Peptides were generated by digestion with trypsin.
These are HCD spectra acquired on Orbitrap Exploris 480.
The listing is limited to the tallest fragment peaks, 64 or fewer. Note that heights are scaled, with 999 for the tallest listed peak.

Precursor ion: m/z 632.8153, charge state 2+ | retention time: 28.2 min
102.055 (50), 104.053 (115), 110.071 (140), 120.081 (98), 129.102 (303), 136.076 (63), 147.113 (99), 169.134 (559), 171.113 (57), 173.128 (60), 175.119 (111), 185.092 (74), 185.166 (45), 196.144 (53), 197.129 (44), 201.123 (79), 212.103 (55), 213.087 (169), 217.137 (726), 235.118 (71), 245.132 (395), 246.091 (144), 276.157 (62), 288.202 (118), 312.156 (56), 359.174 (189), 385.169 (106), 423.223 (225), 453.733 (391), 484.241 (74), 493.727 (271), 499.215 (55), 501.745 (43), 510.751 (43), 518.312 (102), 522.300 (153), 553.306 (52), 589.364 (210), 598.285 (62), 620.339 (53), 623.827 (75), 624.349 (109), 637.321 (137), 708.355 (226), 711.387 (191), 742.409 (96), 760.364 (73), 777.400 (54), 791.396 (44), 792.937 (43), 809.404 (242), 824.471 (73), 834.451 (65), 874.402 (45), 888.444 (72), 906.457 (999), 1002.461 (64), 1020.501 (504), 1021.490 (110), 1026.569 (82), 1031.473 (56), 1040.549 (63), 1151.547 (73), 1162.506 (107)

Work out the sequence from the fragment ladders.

The precursor is at m/z 632.8153, its charge is 2+, and its neutral mass is 1263.616 Da.

y series read C-terminus first; origin at water plus a proton (19.018):
y1 147.113: +128.095 = K
y2 276.157: +129.044 = E
y3 423.223: +147.066 = F
y4 522.300: +99.077 = V
y5 637.321: +115.021 = D
y6 708.355: +71.034 = A
y7 809.404: +101.049 = T
y8 906.457: +97.053 = P
y9 1020.501: +114.044 = N
y10 1151.547: +131.046 = M
From the end of the y ladder to the whole peptide (MH+): 113.08 = L/I

b series, read from the N-terminus, starting from a proton (1.007):
b2 245.132: +244.125 = a gap that fits F + P, or L/I + M (order open)
b3 359.174: +114.042 = N

The peptide matched here is LMNPTADVFEK; its mass is calculated as 1263.617 Da. The mass differences alone cannot distinguish L from I.

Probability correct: 0.99
Peak annotations:
- E immonium, 102.055
- M immonium, 104.053
- F immonium, 120.081
- y1-H2O, 129.102
- y1, 147.113
- internal NP, 212.103
- a2, 217.137
- b2, 245.132
- internal MN, 246.091
- y2, 276.157
- b3, 359.174
- internal PTAD, 385.169
- y3, 423.223
- y8++, 453.733
- internal PTADV, 484.241
- y9-H2O++, 501.745
- y9++, 510.751
- y4, 522.300
- y5, 637.321
- y6, 708.355
- y7-H2O, 791.396
- y7, 809.404
- y8-H2O, 888.444
- y8, 906.457
- y9, 1020.501
- y10, 1151.547